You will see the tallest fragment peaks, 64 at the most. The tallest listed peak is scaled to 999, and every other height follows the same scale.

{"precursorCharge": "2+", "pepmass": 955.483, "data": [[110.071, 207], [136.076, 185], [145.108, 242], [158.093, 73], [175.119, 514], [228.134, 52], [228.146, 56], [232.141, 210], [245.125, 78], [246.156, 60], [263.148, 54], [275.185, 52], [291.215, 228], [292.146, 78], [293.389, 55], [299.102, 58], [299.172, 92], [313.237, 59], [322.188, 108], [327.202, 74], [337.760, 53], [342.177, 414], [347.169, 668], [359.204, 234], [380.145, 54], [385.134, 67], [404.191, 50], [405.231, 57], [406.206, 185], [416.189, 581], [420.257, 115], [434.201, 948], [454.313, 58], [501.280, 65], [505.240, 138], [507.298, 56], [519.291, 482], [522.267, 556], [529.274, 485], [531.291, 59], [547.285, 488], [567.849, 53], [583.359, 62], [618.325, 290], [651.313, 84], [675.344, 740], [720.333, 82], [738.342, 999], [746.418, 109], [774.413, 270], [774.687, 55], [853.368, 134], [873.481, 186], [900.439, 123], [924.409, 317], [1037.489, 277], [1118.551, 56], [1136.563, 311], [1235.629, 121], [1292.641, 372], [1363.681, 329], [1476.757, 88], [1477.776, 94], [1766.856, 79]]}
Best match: [iTRAQ4plex]-SDSLAGVVIADSEYPSR
Reliability: 0.99
Runners-up: none in contention
Intensity explained: 83%
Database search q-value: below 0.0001
Source protein: Synaptobrevin homolog YKT6 (Ykt6, Q9CQW1)
Location: 72-88
Protein's organism: Mus musculus
Precursor neutral mass: 1908.951 Da
Matched peaks: {"y6": 738.34, "b3": 434.20, "b6": 675.34, "b2": 347.17, "b3-H2O": 416.19, "y4": 522.27, "y1": 175.12, "b4": 547.29, "b4-H2O": 529.27, "a4": 519.29, "y3-NH3": 342.18, "y12": 1292.64, "y13": 1363.68, "y8": 924.41, "y10": 1136.56, "b5": 618.33, "y9": 1037.49, "b7": 774.41, "tag ion": 145.11, "y3": 359.20, "b1": 232.14, "b8": 873.48, "imm(Y)": 136.08, "a3": 406.21, "y4-NH3": 505.24, "y7": 853.37, "y11": 1235.63, "a7": 746.42, "y5": 651.31, "y6-H2O": 720.33, "y2-NH3": 245.13, "int. AGVV": 327.20, "y1-NH3": 158.09, "y10-H2O": 1118.55, "int. SEY": 380.15, "int. AGV": 228.13}

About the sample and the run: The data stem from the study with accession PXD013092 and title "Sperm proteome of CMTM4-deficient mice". The material is from Mus musculus. Sample details: material: sperm; itraq mix: Cmtm4 knockout and wild type. Enzymatic digestion was performed using trypsin. Tandem mass spectra were obtained on Q Exactive.